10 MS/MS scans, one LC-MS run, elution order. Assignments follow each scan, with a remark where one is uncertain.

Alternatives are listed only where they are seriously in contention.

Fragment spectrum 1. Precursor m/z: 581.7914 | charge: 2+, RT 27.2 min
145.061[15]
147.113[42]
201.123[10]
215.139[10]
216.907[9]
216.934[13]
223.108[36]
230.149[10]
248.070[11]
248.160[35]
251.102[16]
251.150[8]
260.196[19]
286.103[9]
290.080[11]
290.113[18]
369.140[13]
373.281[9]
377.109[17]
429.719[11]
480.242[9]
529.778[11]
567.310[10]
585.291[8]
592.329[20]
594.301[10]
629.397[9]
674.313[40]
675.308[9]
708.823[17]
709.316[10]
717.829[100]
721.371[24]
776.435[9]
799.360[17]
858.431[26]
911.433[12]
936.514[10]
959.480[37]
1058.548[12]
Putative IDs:
1) EEQM(ox)QQILK [90%]
Mods: oxidation on M4 | From protein: CDK-activating kinase assembly factor MAT1 (MNAT1, A0AAA9SD27) | Observed mass: 1161.568 Da
Assigned peaks: 147.113 -> y1, 260.196 -> y2, 369.140 -> b3-H2O, 373.281 -> y3, 629.397 -> y5, 776.435 -> y6
Looks chimeric with: GSYSC(cam)EVTHEGSTVTK/3 at m/z 581.26, with 145.061 -> b2, 248.160 -> y2, 592.329 -> y6, 721.371 -> y7, 858.431 -> y8, 959.480 -> y9, 1058.548 -> y10

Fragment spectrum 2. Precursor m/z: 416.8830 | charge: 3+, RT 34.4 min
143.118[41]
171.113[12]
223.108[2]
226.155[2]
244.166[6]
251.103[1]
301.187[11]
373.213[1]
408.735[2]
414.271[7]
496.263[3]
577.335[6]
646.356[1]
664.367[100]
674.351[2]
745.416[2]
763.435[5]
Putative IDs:
1) DGPAVALEPSHR [60%]
Observed mass: 1247.627 Da
Assigned peaks: 496.263 -> y4
Looks chimeric with: AVSYLGPK/2 at m/z 417.74, with 171.113 -> b2, 244.166 -> y2, 301.187 -> y3, 414.271 -> y4, 577.335 -> y5, 664.367 -> y6, 763.435 -> y7

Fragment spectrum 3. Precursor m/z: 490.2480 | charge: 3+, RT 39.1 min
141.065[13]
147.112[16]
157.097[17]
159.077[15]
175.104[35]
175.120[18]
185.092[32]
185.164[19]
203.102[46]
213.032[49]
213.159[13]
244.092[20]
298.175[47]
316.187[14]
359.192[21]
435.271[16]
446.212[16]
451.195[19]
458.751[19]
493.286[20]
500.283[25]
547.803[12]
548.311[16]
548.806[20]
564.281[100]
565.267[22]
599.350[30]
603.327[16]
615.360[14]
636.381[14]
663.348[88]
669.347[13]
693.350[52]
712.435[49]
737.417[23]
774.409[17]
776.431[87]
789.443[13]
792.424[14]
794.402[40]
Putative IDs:
1) MDQLSAAHQALQR [90%]
Mods: none | From protein: Nesprin-3 (SYNE3, A0AAA9SDZ4) | Observed mass: 1467.722 Da
Assigned peaks: 175.120 -> y1, 547.803 -> y10 2+, 603.327 -> y11-NH3 2+, 615.360 -> y5, 669.347 -> y12 2+

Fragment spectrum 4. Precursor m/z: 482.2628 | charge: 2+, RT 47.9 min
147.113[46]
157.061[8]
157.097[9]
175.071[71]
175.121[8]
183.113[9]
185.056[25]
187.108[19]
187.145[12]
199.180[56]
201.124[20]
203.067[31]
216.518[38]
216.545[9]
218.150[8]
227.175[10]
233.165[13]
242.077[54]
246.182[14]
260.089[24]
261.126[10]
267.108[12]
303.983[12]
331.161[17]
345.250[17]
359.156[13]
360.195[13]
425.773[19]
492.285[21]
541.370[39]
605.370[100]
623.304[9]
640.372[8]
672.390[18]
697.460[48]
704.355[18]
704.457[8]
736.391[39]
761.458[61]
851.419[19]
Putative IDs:
1) DSGVLM(ox)VVK [99%]
Mods: oxidation on M6 | From protein: COX assembly mitochondrial protein homolog (CMC1, Q3SZM6) | Observed mass: 962.511 Da
Assigned peaks: 147.113 -> y1, 157.097 -> internal GV, 175.071 -> a2, 185.056 -> b2-H2O, 203.067 -> b2, 242.077 -> b3-H2O, 246.182 -> y2, 260.089 -> b3, 261.126 -> internal LM(ox), 331.161 -> a4, 345.250 -> y3, 359.156 -> b4, 360.195 -> internal VLM(ox), 492.285 -> y4, 541.370 -> y5-CH4SO, 605.370 -> y5, 697.460 -> y7-CH4SO, 761.458 -> y7

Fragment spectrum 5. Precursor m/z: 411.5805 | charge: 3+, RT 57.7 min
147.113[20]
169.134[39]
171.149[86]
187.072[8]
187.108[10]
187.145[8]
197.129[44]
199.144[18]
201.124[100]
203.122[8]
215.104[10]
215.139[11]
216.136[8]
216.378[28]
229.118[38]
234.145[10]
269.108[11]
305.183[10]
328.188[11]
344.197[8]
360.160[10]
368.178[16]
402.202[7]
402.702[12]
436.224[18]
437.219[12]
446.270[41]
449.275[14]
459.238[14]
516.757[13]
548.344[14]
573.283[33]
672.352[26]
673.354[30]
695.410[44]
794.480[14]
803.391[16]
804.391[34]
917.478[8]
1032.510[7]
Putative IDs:
1) EIVPVFVSSKK [98%]
Mods: none | From protein: Acetyl-CoA acetyltransferase 2 (ACAT2, Q17QI3) | Observed mass: 1231.720 Da
Assigned peaks: 147.113 -> y1, 215.139 -> a2, 216.136 -> y4-H2O 2+, 446.270 -> y8 2+, 449.275 -> y4, 548.344 -> y5, 695.410 -> y6, 794.480 -> y7
Looks chimeric with: VVDLMVHMASK/3 at m/z 410.55, with 199.144 -> b2, 234.145 -> y2, 305.183 -> y3, 436.224 -> y4, 573.283 -> y5, 672.352 -> y6, 803.391 -> y7

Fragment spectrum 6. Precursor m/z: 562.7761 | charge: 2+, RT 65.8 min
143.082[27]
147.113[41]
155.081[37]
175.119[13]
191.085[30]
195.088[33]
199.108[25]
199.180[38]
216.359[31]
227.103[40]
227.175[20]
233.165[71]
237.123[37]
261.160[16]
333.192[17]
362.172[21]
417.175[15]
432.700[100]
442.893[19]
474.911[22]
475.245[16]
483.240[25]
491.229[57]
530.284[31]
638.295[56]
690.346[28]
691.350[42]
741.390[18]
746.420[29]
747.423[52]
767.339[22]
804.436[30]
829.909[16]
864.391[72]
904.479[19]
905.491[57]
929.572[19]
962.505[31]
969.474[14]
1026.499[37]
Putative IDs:
1) FLPEFPSC(cam)K [99%]
Mods: carbamidomethylation on C8 | From protein: Leucine-rich repeat-containing protein 40 (LRRC40, A0A3Q1MRT9) | Observed mass: 1123.538 Da
Assigned peaks: 147.113 -> y1, 233.165 -> a2, 261.160 -> b2, 432.700 -> y7 2+, 491.229 -> y4, 638.295 -> y5, 767.339 -> y6, 864.391 -> y7

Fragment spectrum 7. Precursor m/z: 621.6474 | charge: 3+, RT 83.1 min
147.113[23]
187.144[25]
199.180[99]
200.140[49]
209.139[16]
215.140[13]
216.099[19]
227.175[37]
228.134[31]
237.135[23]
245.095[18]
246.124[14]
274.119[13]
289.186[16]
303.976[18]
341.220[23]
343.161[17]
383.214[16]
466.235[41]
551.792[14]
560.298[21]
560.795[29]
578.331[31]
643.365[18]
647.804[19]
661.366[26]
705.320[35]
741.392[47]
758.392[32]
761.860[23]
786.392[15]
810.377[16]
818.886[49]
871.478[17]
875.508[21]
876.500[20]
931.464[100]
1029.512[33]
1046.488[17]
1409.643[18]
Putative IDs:
1) LINIDFTDPEESRWK [99%]
Mods: none | From protein: Prolyl endopeptidase (PREP, Q9XTA2) | Observed mass: 1861.920 Da
Assigned peaks: 147.113 -> y1, 199.180 -> a2, 200.140 -> internal IN-CO, 227.175 -> b2, 228.134 -> internal IN, 341.220 -> b3, 343.161 -> internal NID, 466.235 -> y7 2+, 647.804 -> y10 2+, 705.320 -> y11 2+, 761.860 -> y12 2+, 810.377 -> y13-NH3 2+, 818.886 -> y13 2+, 931.464 -> y7, 1029.512 -> b9, 1046.488 -> y8, 1409.643 -> y11
Looks chimeric with: HVLVEYPM(ox)TLSWVAAK/3 at m/z 620.66, with 237.135 -> b2, 289.186 -> y3, 578.331 -> b5, 661.366 -> y6, 741.392 -> b6

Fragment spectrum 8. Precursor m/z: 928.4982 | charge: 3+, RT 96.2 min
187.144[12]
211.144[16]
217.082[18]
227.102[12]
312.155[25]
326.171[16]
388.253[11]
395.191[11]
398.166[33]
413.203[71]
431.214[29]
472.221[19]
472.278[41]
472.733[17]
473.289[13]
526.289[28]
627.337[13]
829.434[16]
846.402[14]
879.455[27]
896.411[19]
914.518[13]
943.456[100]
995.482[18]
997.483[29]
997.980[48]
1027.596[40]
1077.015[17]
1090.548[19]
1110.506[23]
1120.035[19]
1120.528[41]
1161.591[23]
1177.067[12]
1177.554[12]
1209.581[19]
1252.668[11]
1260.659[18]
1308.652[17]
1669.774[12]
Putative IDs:
1) AVQGPPPPAVLPNADVVAC(cam)TQEALLQK [60%]
Observed mass: 2782.473 Da
Assigned peaks: 388.253 -> y3, 914.518 -> b10, 1027.596 -> b11, 1090.548 -> y9, 1161.591 -> y10, 1260.659 -> y11
Looks chimeric with: DTLTISGTPEVTC(cam)VVVDVGHDDPEVK/3 at m/z 928.13, with 217.082 -> b2, 431.214 -> b4, 472.278 -> y4, 896.411 -> y8, 995.482 -> y9, 1110.506 -> y10

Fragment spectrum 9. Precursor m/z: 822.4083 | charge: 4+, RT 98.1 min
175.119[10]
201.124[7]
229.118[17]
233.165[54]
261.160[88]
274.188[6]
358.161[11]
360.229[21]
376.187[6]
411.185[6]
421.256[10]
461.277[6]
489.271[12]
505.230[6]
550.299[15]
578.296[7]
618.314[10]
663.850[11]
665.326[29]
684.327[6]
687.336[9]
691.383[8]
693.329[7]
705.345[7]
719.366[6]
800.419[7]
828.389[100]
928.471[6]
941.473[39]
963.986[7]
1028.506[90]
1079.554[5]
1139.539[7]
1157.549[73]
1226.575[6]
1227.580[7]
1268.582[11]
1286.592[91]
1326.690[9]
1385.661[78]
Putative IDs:
1) QLHEQAM(ox)QFGQLLTHLDTTQQMIAC(cam)SLK [45%]
2) QLHEQAMQFGQLLTHLDTTQQM(ox)IAC(cam)SLK [15%]
Observed mass: 3285.604 Da
Assigned peaks (best match): 578.296 -> y5, 691.383 -> y6, 705.345 -> b12-H2O 2+, 1079.554 -> y19 2+

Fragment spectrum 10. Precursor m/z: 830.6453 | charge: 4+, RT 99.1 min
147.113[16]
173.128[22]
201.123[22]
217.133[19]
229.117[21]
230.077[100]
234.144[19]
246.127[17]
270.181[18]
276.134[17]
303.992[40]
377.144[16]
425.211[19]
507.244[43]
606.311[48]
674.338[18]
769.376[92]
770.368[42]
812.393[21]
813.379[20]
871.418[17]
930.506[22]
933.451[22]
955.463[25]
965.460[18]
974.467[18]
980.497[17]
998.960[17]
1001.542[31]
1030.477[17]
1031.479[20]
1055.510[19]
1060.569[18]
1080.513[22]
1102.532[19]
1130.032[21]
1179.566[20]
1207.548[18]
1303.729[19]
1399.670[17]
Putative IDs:
1) DNFQDTLQVVTSHYHTSPFFSVYVSADSK [90%]
Mods: none | Observed mass: 3318.552 Da
Assigned peaks: 147.113 -> y1, 173.128 -> internal VT-CO, 201.123 -> internal VT, 230.077 -> b2, 234.144 -> y2, 276.134 -> internal FQ, 377.144 -> b3, 425.211 -> internal VTSH, 507.244 -> y5, 606.311 -> y6, 769.376 -> y7, 955.463 -> y9, 1080.513 -> y19 2+, 1102.532 -> y10, 1130.032 -> y20 2+, 1179.566 -> y21 2+, 1399.670 -> y25-NH3 2+

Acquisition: Organism of origin: Bos taurus. Sample details: material: testes parenchyma. Proteolytic enzyme: trypsin. MS2 spectra: HCD, acquired on Q Exactive.